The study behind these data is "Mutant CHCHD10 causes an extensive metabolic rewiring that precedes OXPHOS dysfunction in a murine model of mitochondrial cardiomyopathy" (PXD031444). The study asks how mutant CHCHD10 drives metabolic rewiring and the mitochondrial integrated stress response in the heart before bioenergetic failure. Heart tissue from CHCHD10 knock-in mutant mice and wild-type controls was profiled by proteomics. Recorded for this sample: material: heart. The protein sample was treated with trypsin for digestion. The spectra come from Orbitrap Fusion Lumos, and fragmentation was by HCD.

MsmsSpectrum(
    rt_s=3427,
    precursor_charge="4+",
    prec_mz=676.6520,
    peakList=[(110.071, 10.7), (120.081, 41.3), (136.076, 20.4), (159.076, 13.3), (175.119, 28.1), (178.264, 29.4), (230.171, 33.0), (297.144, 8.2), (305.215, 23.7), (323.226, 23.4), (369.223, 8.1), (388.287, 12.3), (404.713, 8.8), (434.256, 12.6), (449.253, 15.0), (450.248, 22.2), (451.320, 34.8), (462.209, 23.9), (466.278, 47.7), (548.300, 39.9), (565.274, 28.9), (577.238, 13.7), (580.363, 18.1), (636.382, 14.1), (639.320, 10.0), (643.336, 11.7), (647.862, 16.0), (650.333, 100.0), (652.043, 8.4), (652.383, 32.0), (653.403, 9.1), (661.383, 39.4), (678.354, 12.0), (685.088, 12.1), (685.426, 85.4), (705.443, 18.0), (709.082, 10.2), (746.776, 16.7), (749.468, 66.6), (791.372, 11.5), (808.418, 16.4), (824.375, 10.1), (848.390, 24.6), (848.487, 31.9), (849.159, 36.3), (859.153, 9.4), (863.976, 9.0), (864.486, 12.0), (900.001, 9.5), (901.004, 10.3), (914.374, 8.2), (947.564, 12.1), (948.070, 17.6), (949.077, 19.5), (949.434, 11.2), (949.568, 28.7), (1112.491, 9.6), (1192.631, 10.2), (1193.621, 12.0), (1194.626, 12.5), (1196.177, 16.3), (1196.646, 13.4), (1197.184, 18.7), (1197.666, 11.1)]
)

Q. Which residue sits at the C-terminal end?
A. Arginine, R.

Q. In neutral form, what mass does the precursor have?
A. (m/z − 1.00728) × 4 = 2702.579 Da.

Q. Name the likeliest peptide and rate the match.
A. (+304.21)-ETDPK(+304.21)DK(+304.21)IDIGLPPPR
Confidence: almost certain, 99%
Alternative assignments: none close

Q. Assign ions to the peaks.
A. 175.119 (y1), 369.223 (y3), 466.278 (y4), 636.382 (y6), 749.468 (y7), 864.486 (y8), 705.443 (y10++), 685.426 (y13+++), 434.256 (b1), 650.333 (b3), 647.862 (b6++), 652.383 (b9+++), 709.082 (b11+++), 746.776 (b12+++), 449.253 (y4-NH3), 305.215 (intact tag)

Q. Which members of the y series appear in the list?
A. y1, y3, y4, y6, y7, y8, y10 and y13.